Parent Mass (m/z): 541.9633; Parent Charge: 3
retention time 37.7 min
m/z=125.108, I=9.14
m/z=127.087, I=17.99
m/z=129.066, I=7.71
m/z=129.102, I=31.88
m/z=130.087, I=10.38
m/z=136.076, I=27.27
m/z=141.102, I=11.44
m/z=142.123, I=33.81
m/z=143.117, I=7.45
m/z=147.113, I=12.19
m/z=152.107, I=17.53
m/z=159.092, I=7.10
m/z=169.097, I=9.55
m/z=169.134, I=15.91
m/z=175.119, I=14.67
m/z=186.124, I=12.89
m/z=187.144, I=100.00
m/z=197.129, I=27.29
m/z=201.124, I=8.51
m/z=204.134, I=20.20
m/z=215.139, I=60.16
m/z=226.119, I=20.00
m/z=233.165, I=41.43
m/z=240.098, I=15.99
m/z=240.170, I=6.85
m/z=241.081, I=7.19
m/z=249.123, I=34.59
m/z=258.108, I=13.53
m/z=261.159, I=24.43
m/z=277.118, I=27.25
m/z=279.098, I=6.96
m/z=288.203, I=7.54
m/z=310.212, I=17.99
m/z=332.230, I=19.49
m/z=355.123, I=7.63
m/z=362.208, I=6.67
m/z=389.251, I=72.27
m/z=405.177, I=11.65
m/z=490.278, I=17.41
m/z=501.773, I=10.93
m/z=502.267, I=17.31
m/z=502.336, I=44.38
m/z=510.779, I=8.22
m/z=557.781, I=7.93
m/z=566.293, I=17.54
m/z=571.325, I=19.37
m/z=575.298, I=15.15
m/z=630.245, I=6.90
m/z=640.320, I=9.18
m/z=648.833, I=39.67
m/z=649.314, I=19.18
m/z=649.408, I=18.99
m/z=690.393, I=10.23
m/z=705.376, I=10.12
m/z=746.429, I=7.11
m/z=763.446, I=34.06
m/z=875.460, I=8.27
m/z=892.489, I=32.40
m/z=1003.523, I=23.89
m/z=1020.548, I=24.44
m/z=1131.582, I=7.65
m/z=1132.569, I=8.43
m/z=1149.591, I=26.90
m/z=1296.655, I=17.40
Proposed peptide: LTIFEQENFLGK[Carbamidomethyl]K - moderate, 75%; else something unlisted - very weak, 25%
Neutral mass: 1622.868 Da
Ions assigned: 147.113 y1, 332.230 y2, 389.251 y3, 502.336 y4, 649.408 y5, 763.446 y6, 892.489 y7, 1020.548 y8, 510.779 y8(2+), 1149.591 y9, 575.298 y9(2+), 1296.655 y10, 648.833 y10(2+), 705.376 y11(2+), 215.139 b2, 129.102 y1-H2O, 130.087 y1-NH3, 875.460 y7-NH3, 1003.523 y8-NH3, 501.773 y8-H2O(2+), 502.267 y8-NH3(2+), 1131.582 y9-H2O, 1132.569 y9-NH3, 566.293 y9-H2O(2+), 640.320 y10-NH3(2+), 197.129 b2-H2O, 310.212 b3-H2O, 187.144 a2, 233.165 int(IF-CO), 240.098 int(EQ-H2O), 249.123 int(FE-CO), 258.108 int(EQ), 261.159 int(IF), 277.118 int(FE), 362.208 int(TIF), 405.177 int(FEQ)

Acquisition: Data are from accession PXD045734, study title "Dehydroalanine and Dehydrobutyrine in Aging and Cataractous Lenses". The analysed material came from Homo sapiens. The sample: material: lens fiber cells; extract: urea-insoluble fraction. Proteolysis was carried out with trypsin. The instrument in this experiment was Q Exactive; ions were fragmented by HCD.